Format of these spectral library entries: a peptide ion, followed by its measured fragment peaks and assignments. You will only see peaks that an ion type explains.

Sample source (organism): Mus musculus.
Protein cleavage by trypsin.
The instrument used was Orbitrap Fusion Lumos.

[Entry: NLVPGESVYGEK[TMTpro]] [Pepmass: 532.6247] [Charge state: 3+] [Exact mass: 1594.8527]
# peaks
136.075 [900] immonium Y
155.081 [159] internal PG
159.076 [48] internal GE-CO
187.071 [60] internal GE
193.097 [46] internal YG-CO
200.139 [540] a2
221.092 [75] internal YG
228.134 [326] b2
274.103 [48] internal GES
284.124 [383] internal PGE
305.214 [260] tag ion
309.192 [38] b3-H2O
310.176 [58] b3-NH3
327.202 [319] b3
371.156 [271] internal PGES
451.319 [999] y1
470.224 [85] internal PGESV
562.351 [144] y2-H2O
580.362 [241] y2
619.373 [71] y3-H2O
635.335 [41] y9(2+)
637.383 [752] y3
697.351 [44] b7
800.446 [384] y4
899.514 [38] y5
Certainty: 99%